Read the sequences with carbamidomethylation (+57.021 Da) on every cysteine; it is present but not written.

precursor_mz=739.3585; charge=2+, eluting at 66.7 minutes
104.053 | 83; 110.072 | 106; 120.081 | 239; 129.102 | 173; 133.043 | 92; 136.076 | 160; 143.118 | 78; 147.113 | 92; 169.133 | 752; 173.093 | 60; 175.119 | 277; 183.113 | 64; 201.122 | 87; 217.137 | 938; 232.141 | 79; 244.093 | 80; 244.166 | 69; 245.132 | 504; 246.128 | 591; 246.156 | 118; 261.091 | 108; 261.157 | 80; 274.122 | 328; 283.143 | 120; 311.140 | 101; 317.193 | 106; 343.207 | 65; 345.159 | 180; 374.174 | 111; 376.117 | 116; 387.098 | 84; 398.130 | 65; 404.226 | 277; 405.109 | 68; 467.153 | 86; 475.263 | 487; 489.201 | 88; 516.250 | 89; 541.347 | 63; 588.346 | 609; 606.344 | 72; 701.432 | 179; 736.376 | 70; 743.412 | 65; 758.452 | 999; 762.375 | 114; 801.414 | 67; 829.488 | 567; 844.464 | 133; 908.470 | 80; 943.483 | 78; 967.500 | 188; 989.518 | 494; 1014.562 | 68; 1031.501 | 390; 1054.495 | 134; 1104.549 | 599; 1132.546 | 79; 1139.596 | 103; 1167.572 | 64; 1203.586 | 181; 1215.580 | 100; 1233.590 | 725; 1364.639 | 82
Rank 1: LMEDCAGLLASAAR
Certainty: 99%
Molecular formula: C60H104N18O21S2; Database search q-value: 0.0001; Neutral mass: 1476.702 Da
Fragment annotation:
* 758.452 = y8
* 217.137 = a2
* 1233.590 = y12
* 588.346 = y6
* 1104.549 = y11
* 829.488 = y9
* 245.132 = b2
* 989.518 = y10
* 475.263 = y5
* 175.119 = y1
* 404.226 = y4
* 701.432 = y7
* 246.156 = y2
* 376.117 = int. MED
* 374.174 = b3
* 261.091 = int. ME
* 317.193 = y3
* 1215.580 = y12-H2O
* 133.043 = Imm-C(cam)
* 489.201 = b4
* 387.098 = int. EDC-H2O
* 104.053 = Imm-M
* 1364.639 = y13
* 405.109 = int. EDC

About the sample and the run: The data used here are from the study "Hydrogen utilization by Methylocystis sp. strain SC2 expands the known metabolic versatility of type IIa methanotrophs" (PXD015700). Species of origin: Methylocystis hydrogenophila. Conditions of this sample: strain: SC2; material: cells. Digest: trypsin. Spectra from Q Exactive.